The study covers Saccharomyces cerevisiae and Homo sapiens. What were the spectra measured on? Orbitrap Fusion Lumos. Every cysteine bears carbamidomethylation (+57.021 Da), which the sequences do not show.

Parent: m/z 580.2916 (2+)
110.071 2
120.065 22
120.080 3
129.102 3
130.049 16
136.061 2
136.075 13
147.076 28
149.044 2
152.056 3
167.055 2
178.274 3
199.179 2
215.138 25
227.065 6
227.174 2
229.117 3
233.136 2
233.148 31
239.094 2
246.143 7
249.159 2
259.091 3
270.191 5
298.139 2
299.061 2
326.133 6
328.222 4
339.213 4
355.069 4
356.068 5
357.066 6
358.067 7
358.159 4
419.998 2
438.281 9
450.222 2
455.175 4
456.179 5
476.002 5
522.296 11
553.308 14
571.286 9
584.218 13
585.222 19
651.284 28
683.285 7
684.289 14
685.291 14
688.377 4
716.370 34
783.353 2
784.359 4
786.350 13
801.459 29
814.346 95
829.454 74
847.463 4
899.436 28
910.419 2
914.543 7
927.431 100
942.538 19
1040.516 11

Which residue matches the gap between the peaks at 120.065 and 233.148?
Gap of 113.083 observed, consistent with residue mass 113.084 for leucine or isoleucine (L/I).

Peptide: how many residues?
9 residues long.

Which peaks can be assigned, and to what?
927.431  b7
814.346  b6
829.454  b7-H3PO4
716.370  b6-H3PO4
233.148  y2
899.436  a7
651.284  b5
215.138  y2-H2O
120.065  y1
942.538  b8-H3PO4
553.308  b5-H3PO4
786.350  a6
136.075  imm. Y
1040.516  b8
571.286  precursor-H2O++
438.281  b4-H3PO4
270.191  b2
339.213  b3-H3PO4
328.222  y3-H2O
199.179  IL-CO internal
227.174  IL internal

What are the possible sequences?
{"RLS(ph)VDYILT": "99%"}

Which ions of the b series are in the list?
b2, b5, b6, b7 and b8.

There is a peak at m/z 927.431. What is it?
The annotation at m/z 927.431 is b7, which stands for the first 7 residues (RLSVDYI), charge 1+.